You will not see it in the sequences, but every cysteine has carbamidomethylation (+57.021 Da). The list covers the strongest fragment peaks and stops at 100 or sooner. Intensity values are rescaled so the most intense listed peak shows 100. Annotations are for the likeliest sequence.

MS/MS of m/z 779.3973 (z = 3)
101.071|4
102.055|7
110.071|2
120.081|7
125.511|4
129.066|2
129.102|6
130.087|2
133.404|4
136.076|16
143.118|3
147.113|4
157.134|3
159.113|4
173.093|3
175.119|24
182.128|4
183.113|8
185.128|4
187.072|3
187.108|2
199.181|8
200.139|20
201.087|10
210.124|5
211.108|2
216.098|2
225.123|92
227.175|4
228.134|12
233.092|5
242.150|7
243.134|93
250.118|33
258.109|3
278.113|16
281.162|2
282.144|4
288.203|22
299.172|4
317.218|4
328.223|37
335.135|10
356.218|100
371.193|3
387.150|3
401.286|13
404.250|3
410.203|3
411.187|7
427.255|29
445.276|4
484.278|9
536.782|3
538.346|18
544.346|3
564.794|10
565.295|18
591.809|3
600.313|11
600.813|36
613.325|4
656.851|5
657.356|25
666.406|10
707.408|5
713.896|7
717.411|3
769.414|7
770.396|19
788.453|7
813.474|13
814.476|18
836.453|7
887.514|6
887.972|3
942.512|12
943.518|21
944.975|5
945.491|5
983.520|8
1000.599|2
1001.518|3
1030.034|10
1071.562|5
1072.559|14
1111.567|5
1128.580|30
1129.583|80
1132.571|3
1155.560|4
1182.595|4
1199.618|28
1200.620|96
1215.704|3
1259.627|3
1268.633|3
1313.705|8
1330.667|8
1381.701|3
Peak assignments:
mz,ion
147.113,y1 +K
404.250,y3 +KE
717.411,y6 +EAL
788.453,y7 +A
887.514,y8 +V
1000.599,y9 +L
1215.704,y11 +NT
944.975,y17²⁺
1001.518,y18²⁺ +L
1030.034,y19²⁺ +G
1111.567,y20²⁺ +Y
278.113,b2 +NY
335.135,b3 +G
129.102,y1-H2O
130.087,y1-NH3
713.896,y13-NH3²⁺
250.118,a2
102.055,Imm-E
136.076,Imm-Y
Ranked matches:
1. NYGLDSNEEVNTLVAEALKEK: 90%
Mods: none
Elemental formula: C100H162N26O38
Bond coverage: 11 of 20
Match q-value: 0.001
Source protein: UspA domain-containing protein (AXG93_2619s1040, A0A176VP92)
Species: Marchantia polymorpha
Stretches of unproven order: D5-V10, N11-T12, E16-L18, K19-E20

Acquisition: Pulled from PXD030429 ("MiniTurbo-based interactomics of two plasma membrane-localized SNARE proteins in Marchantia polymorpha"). Sample species: Marchantia polymorpha. The study sets up miniTurbo-based proximity biotin labelling in the liverwort Marchantia polymorpha, using the plasma membrane SNARE proteins MpSYP12A and MpSYP13B as baits. Streptavidin pulldowns are compared with a Myc co-immunoprecipitation approach to identify candidate interactors of each SNARE. Proteolytic enzyme: trypsin. Instrument = Q Exactive; fragmentation = HCD.